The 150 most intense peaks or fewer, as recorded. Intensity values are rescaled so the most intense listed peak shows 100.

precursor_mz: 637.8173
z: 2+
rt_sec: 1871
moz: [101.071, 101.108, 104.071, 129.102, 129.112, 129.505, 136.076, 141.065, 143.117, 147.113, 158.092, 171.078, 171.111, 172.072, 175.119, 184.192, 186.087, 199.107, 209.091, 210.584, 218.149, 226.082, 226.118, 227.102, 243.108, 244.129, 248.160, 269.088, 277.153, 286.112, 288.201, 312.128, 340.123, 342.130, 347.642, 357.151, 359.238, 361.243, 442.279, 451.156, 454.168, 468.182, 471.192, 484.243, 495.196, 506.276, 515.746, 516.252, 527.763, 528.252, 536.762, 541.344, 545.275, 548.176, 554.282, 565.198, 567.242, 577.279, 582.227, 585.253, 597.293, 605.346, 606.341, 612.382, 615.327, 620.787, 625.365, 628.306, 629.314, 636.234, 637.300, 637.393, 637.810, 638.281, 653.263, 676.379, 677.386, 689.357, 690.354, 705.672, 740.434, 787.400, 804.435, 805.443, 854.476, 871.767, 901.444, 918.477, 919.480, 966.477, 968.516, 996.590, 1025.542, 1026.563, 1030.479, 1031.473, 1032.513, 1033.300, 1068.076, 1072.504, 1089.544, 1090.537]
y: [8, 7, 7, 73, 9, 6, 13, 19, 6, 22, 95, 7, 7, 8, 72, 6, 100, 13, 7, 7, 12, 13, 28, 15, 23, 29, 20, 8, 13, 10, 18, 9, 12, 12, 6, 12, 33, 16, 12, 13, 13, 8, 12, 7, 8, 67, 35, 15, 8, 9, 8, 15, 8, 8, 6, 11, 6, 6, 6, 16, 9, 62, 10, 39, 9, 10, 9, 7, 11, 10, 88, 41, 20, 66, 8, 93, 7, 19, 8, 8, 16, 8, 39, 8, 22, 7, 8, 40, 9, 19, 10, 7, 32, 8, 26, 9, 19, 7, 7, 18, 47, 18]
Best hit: NAGNNQAVM(+15.99)ALR
Match probability: 99%
Monoisotopic mass: 1273.6197 Da | Error: +0.3 ppm | Matched intensity: 52% | Backbone bonds with an ion: 10 of 11 | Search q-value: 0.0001 | Precursor neutral mass: 1273.620 Da
Annotated peaks:
y(1)	175.119
y(2)	288.201
y(3)	359.238
y(4)	506.276
y(5)	605.346
y(6)	676.379
y(7)	804.435
y(8)	918.477
y(9)	1032.513
y(10)	1089.544
y(10)++	545.275
b(2)	186.087
b(3)	243.108
b(4)	357.151
b(5)	471.192
y(4)-CH4SO	442.279
y(5)-CH4SO	541.344
y(6)-CH4SO	612.382
y(7)-CH4SO	740.434
y(8)-CH4SO	854.476
y(8)-NH3	901.444
y(10)-CH4SO	1025.542
y(10)-NH3	1072.504
y(10)-NH3++	536.762
b(3)-NH3	226.082
b(4)-NH3	340.123
b(5)-NH3	454.168
b(6)-NH3	582.227
b(7)-NH3	653.263
a(2)	158.092
internal AV-CO	143.117
internal AV	171.111
internal GN	172.072
internal GNN	286.112
imm Q	101.071
imm R	129.112
y(6) iso1	677.386
y(7) iso1	805.443
y(8) iso1	919.480

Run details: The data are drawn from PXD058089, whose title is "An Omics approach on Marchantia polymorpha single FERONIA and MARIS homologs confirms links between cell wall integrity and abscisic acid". Taxonomy: Marchantia polymorpha. Enzyme used for proteolysis: trypsin. MS2 spectra: HCD, acquired on Q Exactive Plus.